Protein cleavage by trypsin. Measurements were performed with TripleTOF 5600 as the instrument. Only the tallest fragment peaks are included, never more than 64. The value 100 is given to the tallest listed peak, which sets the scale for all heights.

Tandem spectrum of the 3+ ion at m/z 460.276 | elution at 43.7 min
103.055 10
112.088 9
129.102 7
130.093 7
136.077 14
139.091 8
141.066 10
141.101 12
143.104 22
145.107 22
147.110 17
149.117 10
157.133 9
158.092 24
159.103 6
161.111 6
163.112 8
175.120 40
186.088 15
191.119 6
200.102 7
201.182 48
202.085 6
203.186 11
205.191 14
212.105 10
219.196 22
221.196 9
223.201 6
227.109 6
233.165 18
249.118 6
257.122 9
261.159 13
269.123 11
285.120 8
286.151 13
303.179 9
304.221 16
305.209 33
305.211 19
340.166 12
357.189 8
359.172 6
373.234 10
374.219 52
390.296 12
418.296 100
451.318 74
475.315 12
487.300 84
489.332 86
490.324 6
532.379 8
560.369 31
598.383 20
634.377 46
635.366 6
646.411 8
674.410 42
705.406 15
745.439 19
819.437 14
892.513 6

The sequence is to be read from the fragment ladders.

The precursor is at m/z 460.276, its charge is 3+, and its neutral mass is 1377.806 Da.

y series, reading in from the C-terminus, initial value water plus a proton (19.018):
y1 175.120: +156.102 = R
y2 303.179: +128.059 = Q
y3 374.219: +71.040 = A
y4 487.300: +113.081 = L/I
y5 634.377: +147.077 = F
y6 705.406: +71.029 = A
y7 819.437: +114.031 = N
From the final y ion to the whole peptide (MH+): 559.38 = possibly R + V, after taking off the terminal +304.21 (order not shown)

b ions in order from the N-terminus, measured from a proton (1.007):
b1 418.296: +417.289 = L/I with the terminal +304.21
b2 489.332: +71.036 = A
b3 560.369: +71.037 = A
b4 674.410: +114.041 = N
b5 745.439: +71.029 = A
b6 892.513: +147.074 = F

The peptide that matches is [iTRAQ8plex]-LAANAFLAQR, with a calculated mass of 1377.804 Da. The mass differences alone cannot distinguish L from I.

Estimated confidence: 0.99
Fragment ions: 175.120 = y1 +R; 303.179 = y2 +Q; 374.219 = y3 +A; 487.300 = y4 +L; 634.377 = y5 +F; 705.406 = y6 +A; 819.437 = y7 +N; 418.296 = b1 +[iTRAQ8plex]-L; 489.332 = b2 +A; 560.369 = b3 +A; 674.410 = b4 +N; 745.439 = b5 +A; 892.513 = b6 +F; 158.092 = y1-NH3; 286.151 = y2-NH3; 357.189 = y3-NH3; 390.296 = a1; 532.379 = a3; 186.088 = int(AN); 200.102 = int(AQ); 233.165 = int(FL-CO); 257.122 = int(AAN); 261.159 = int(FL); 112.088 = immonium R-NH3; 305.211 = intact tag